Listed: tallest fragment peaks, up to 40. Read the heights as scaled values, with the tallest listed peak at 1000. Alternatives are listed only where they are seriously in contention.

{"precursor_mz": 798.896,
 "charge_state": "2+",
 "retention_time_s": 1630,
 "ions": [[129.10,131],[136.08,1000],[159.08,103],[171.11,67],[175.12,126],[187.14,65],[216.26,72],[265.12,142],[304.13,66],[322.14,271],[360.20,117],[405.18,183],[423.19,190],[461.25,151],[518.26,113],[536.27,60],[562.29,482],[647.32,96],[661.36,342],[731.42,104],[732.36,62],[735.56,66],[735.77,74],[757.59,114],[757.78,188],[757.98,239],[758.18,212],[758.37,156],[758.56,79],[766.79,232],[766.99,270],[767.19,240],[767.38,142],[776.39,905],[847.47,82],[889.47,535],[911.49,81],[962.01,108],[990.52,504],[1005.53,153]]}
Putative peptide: ERTGYTLDVTTGQR
Chance of being right: 0.90
Not ruled out: nothing close
Formula: C66H109N21O25
Intensity explained: 64%
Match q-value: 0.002
What each peak is:
175.12,y1
360.20,y3
461.25,y4
562.29,y5
661.36,y6
776.39,y7
889.47,y8
990.52,y9
518.26,b9++
758.37,y7-H2O
647.32,y12-H2O++
159.08,internal-TG
265.12,internal-YT
304.13,internal-TGY-H2O
322.14,internal-TGY
423.19,internal-TGYT
136.08,imm Y

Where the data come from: The sample material stems from Homo sapiens. Protease: trypsin.